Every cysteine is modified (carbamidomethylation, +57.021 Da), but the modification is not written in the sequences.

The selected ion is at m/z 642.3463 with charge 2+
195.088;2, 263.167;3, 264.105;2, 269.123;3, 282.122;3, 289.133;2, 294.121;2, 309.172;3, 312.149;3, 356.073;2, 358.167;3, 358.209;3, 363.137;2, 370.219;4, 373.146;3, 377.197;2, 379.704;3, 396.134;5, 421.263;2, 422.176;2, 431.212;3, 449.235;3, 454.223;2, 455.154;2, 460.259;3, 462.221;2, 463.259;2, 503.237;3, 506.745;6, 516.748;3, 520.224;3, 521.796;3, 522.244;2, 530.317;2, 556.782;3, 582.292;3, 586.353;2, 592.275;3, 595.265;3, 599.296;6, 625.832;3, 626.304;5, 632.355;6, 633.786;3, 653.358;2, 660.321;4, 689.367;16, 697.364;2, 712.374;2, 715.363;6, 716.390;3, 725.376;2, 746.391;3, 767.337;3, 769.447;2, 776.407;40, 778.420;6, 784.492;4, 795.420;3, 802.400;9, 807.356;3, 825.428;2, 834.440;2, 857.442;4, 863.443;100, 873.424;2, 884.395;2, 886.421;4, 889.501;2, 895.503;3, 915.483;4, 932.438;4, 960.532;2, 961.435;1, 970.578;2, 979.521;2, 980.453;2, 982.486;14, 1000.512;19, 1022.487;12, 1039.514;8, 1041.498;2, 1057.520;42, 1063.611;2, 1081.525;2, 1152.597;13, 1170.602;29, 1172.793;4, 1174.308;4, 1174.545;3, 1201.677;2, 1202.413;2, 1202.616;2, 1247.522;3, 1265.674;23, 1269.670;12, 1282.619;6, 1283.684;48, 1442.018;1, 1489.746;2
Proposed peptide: IIGHSSGAIAAMR (0.99)
Modified residues: none
Calculated monoisotopic mass: 1282.6816 Da
Mass error: -2.8 ppm
Share of listed intensity explained: 55%
Backbone bonds with an ion: 8 of 12
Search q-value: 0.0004
Protein: Serine hydrolase RBBP9 (Rbbp9, O88851)
Organism: Mus musculus
Observed mass: 1282.678 Da
Order taken from the database: A8-A10, A11-R13
Assigned peaks:
m/z 195.088: internal GH
m/z 289.133: y2-17
m/z 377.197: y3
m/z 379.704: y8-18^2+
m/z 421.263: b4
m/z 431.212: y4-17
m/z 632.355: y6
m/z 689.367: y7
m/z 776.407: y8
m/z 863.443: y9
m/z 889.501: b10-18
m/z 960.532: b11-18
m/z 982.486: y10-18
m/z 1000.512: y10
m/z 1039.514: y11-18
m/z 1057.520: y11
m/z 1152.597: y12-18
m/z 1170.602: y12
m/z 1283.684: p

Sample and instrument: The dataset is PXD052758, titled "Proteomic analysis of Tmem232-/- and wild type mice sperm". The biological source of the sample is Mus musculus. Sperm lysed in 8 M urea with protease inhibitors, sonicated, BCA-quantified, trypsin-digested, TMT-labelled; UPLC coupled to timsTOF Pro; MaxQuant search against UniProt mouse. Conditions of this sample: material: sperm from caudal epididymis; time: 8 weeks old; multiplexed genotypes: Tmem232 knockout and wild type. Digestion enzyme: trypsin. What were the spectra measured on? timsTOF Pro. Fragment m/z values are singly charged equivalents where a charge could be assigned, and as recorded otherwise.